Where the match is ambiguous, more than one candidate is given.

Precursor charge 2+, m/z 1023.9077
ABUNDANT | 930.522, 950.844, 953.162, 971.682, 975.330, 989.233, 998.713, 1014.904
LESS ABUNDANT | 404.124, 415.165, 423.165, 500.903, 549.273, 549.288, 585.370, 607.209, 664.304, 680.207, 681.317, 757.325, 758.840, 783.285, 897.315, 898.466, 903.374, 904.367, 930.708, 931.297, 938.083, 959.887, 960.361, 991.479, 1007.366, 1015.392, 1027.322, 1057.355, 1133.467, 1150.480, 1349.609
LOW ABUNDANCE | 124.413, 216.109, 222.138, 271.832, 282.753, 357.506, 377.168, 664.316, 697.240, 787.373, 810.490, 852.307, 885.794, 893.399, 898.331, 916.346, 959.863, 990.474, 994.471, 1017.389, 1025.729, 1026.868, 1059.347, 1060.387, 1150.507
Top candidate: ENC(cam)MYQAC(cam)PTQDC(cam)NKK, probability 98%
Modified residues: carbamidomethylation on C3, carbamidomethylation on C8 and carbamidomethylation on C13 | Precursor mass error: -2.7 ppm | Matched intensity: 27% | Bond coverage: 8 of 15 | From protein: Replication protein A 70 kDa DNA-binding subunit (RPA1, P27694) | Protein's organism: Homo sapiens | Measured neutral mass: 2045.801 Da | Order taken from the database: E1-C3, M4-Y5, Q6-A7, T10-Q11, C13-K15
Marked peaks: [(950.84, "b15(2+)"), (1014.90, "p-H2O(2+)"), (680.21, "b5-H2O"), (1015.39, "p-NH3(2+)"), (1057.36, "b8"), (404.12, "b3"), (897.32, "b7"), (664.30, "y5"), (549.29, "y4"), (1349.61, "y11"), (1133.47, "y9-NH3"), (990.47, "y8"), (893.40, "y7"), (1150.51, "y9")]

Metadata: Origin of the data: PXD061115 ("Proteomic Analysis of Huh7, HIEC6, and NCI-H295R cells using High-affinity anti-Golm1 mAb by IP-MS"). Sampled organism(s): Homo sapiens. Experimental condition: strain: HIEC-6; treatment: control IgG pull-down; extract: immunoprecipitation. Proteins were cut into peptides with trypsin. The experiment used Bruker Daltonics timsTOF series as its mass spectrometer.